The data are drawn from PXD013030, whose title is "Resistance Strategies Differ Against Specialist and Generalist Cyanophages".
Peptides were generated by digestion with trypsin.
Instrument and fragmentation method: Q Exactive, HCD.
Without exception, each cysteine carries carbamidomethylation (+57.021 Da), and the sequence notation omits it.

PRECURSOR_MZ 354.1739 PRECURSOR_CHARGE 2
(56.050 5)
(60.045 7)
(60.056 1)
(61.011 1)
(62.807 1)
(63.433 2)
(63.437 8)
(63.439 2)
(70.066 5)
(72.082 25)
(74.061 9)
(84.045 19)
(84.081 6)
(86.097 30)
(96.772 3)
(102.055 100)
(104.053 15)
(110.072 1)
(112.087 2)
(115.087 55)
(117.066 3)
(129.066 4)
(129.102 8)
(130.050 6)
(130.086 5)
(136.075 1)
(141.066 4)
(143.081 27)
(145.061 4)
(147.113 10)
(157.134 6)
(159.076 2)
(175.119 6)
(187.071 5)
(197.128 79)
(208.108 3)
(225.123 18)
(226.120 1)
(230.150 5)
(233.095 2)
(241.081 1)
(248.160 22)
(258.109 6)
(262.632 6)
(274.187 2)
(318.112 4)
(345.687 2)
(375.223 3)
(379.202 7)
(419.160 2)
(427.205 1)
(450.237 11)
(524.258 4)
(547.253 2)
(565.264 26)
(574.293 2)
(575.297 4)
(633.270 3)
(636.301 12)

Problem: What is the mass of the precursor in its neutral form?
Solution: 706.333 Da; that is (m/z − 1.00728) times 2.

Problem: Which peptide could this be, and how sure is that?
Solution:
#1 AADAMTK | 99%

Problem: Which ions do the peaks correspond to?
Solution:
mz,ion
115.087,a(2)
143.081,b(2)
565.264,y(5)
248.160,y(2)
104.053,Imm-M
636.301,y(6)
450.237,y(4)
147.113,y(1)
74.061,Imm-T
129.102,y(1)-H2O
379.202,y(3)
84.081,Imm-K-NH3
258.109,b(3)
230.150,y(2)-H2O
130.086,y(1)-NH3
318.112,DAM internal
419.160,DAMT internal
547.253,y(5)-H2O

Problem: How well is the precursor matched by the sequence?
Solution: A theoretical m/z of 354.1733 puts the error at +1.8 ppm.

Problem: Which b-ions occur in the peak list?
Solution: b2 and b3.

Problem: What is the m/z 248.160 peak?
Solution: The signal at m/z 248.160 corresponds to y(2), namely the last 2 residues (TK), charge 1+.

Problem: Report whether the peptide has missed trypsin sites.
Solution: There are none.